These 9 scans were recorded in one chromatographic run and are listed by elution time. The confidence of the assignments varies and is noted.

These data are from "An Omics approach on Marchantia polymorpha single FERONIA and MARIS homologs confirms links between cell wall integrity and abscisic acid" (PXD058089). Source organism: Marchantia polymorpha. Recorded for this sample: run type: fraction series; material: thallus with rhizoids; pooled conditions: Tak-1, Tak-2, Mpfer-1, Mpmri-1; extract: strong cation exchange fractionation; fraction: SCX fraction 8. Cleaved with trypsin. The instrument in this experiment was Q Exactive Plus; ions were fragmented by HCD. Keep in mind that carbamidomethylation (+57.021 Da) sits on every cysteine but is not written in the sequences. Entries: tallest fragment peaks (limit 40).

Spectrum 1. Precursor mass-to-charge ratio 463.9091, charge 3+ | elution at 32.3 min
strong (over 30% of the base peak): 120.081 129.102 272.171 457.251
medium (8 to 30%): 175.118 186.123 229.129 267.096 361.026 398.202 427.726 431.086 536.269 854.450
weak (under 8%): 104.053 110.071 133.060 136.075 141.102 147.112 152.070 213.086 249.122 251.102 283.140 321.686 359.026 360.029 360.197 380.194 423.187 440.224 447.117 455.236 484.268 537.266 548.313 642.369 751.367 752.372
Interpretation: no reliable match

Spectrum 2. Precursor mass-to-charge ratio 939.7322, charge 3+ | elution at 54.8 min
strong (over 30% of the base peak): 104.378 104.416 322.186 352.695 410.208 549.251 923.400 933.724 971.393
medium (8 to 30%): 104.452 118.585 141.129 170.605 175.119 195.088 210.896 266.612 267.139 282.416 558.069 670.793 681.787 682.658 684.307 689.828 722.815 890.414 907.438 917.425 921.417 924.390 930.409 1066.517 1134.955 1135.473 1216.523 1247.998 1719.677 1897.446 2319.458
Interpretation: GGGGGGGGRNEDVGGYEQDYDDRPEFR as its M+1 isotope
Probability: 0.90
Cleavages seen: 8 of 26
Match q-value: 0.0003
Ions assigned: 175.119: y1, 322.186: y2, 352.695: y5++, 410.208: y6++, 549.251: y8++, 670.793: y10++, 923.400: y15++, 933.724: precursor-NH3+++, 971.393: b12, 1134.955: b23++, 1247.998: b25++, 1719.677: b19

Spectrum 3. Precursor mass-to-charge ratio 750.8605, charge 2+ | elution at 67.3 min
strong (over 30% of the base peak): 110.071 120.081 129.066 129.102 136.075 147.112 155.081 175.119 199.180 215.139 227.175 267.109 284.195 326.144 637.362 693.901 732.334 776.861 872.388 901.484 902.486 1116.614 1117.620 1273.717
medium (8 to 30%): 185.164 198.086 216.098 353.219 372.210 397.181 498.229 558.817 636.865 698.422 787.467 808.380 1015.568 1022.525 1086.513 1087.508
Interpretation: AGAGSATLSM(+31.99)AYAAAR
Probability: 0.40
Ions assigned: 129.066: b2, 136.075: imm Y, 175.119: y1, 198.086: AGS-H2O internal, 216.098: AGS internal, 326.144: b5-H2O, 397.181: b6-H2O, 498.229: b7-H2O, 872.388: y8, 1086.513: y10, 1087.508: y10 iso1

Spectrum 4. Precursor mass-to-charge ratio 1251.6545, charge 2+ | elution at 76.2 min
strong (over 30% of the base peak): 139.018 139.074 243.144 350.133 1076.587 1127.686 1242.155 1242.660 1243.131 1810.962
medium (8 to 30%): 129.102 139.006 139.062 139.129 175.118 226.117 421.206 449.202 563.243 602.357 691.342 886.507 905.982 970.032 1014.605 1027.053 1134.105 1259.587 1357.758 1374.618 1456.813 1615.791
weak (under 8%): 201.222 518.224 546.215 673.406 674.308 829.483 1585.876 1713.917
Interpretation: SFDVNKPGAEVDDIKGGVAGGSILR as its M+1 isotope
Probability: 0.99
Cleavages seen: 17 of 24
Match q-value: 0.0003
Ions assigned: 175.118: y1, 226.117: PGA internal, 243.144: NK internal, 350.133: b3, 421.206: a4, 449.202: b4, 546.215: b5-NH3, 563.243: b5, 602.357: y6, 673.406: y7, 674.308: b6-NH3, 691.342: b6, 829.483: y9, 886.507: y10, 905.982: y19++, 970.032: y20++, 1014.605: y11, 1027.053: y21++, 1076.587: y22++, 1127.686: y12, 1134.105: y23++, 1242.155: precursor-H2O++, 1242.660: precursor-H2O++ iso1, 1259.587: b12, 1357.758: y14, 1374.618: b13, 1456.813: y15, 1585.876: y16, 1615.791: b15, 1713.917: y18, 1810.962: y19

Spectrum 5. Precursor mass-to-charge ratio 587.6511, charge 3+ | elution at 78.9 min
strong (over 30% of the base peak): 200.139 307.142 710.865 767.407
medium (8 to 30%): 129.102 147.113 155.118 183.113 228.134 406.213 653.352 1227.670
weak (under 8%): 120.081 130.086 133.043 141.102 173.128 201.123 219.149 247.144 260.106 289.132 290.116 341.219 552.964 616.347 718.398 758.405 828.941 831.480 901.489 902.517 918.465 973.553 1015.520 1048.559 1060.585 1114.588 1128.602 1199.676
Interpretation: NILN(+0.98)GTVFREPIVCK
Probability: 0.90
Precursor mass error: +1.3 ppm
Cleavages seen: 9 of 14
Ions assigned: 120.081: imm F, 129.102: y1-H2O, 130.086: y1-NH3, 133.043: imm C(cam), 147.113: y1, 173.128: TV-CO internal, 183.113: TV-H2O internal, 200.139: a2, 201.123: TV internal, 219.149: VF-CO internal, 228.134: b2, 247.144: VF internal, 260.106: VC internal, 289.132: y2-H2O, 290.116: y2-NH3, 307.142: y2, 341.219: b3, 406.213: y3, 616.347: y5, 653.352: y11++, 710.865: y12++, 758.405: y13-H2O++, 767.407: y13++, 901.489: y7, 1048.559: y8

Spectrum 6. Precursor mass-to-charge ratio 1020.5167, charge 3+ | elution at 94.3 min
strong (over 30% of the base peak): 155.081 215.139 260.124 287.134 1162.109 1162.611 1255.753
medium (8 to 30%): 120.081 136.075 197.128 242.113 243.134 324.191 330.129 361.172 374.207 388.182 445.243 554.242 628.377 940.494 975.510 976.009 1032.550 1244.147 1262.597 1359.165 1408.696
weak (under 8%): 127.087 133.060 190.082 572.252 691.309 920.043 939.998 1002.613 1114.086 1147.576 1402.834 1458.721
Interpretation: EIVDDYPYLAMDTEFPGVVVRPVGTFK as its M+2 isotope
Probability: 0.90
Cleavages seen: 8 of 26
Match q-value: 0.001
Species: Marchantia polymorpha
Ions assigned: 120.081: imm F, 136.075: imm Y, 215.139: a2, 243.134: b2, 324.191: b3-H2O, 330.129: VDD internal, 374.207: PYL internal, 445.243: PYLA internal, 554.242: b5-H2O, 572.252: b5, 628.377: y12++, 691.309: PYLAMD internal, 939.998: y17++, 940.494: y17++ iso1, 975.510: y18++, 976.009: y18++ iso1, 1002.613: y9, 1162.109: y21++, 1162.611: y21++ iso1, 1255.753: y12, 1402.834: y13

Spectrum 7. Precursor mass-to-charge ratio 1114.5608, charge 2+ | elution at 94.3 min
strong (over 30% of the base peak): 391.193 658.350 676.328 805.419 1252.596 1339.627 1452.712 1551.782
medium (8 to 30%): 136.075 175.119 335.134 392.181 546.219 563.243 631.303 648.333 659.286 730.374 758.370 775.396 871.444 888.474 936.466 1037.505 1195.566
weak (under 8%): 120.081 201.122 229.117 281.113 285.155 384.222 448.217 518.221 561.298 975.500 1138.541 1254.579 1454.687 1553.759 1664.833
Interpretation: DLYGNIVLSGGTTMFPGISER as its M+1 isotope
Probability: 0.99
Cleavages seen: 15 of 20
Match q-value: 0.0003
Ions assigned: 120.081: imm F, 136.075: imm Y, 175.119: y1, 201.122: a2, 229.117: b2, 285.155: GNI internal, 335.134: YGN internal, 384.222: GNIV internal, 391.193: y3, 392.181: b3, 448.217: LYGN internal, 546.219: b5-NH3, 561.298: y5, 563.243: b5, 648.333: a6, 658.350: y6, 676.328: b6, 758.370: b7-NH3, 775.396: b7, 805.419: y7, 888.474: b8, 936.466: y8, 1037.505: y9, 1195.566: y11, 1252.596: y12, 1339.627: y13, 1452.712: y14, 1551.782: y15

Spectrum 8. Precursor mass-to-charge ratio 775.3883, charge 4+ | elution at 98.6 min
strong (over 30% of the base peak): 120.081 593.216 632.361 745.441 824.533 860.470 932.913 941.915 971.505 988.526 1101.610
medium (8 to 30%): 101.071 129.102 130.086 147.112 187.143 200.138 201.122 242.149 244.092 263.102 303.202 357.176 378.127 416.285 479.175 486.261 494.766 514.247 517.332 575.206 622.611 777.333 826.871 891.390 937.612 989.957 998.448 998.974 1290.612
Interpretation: FDDTNPSKEKDEFVETILQDLDTLGVK as its M+2 isotope
Probability: 0.99
Cleavages seen: 17 of 26
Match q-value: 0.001
Species: Marchantia polymorpha
Ions assigned: 101.071: imm Q, 120.081: imm F, 129.102: y1-H2O, 130.086: y1-NH3, 147.112: y1, 242.149: LQ internal, 244.092: QD internal, 263.102: b2, 303.202: y3, 357.176: LQD internal, 378.127: b3, 416.285: y4, 479.175: b4, 494.766: y9++, 517.332: y5, 575.206: b5-H2O, 593.216: b5, 632.361: y6, 745.441: y7, 777.333: b13++, 826.871: b14++, 860.470: y8, 891.390: b15++, 932.913: b16-H2O++, 941.915: b16++, 971.505: y9-NH3, 988.526: y9, 1101.610: y10

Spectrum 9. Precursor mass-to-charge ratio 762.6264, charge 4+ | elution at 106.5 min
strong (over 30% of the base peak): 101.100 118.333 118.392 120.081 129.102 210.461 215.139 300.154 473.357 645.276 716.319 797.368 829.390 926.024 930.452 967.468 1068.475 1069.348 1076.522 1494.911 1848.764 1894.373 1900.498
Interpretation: ELGVPIVMHDYLTGGFTANTTLAFYCR as its M+1 isotope
Probability: 0.60
Ions assigned: 120.081: imm F, 215.139: a2, 300.154: b3, 645.276: y4, 716.319: y5, 829.390: y6, 930.452: y7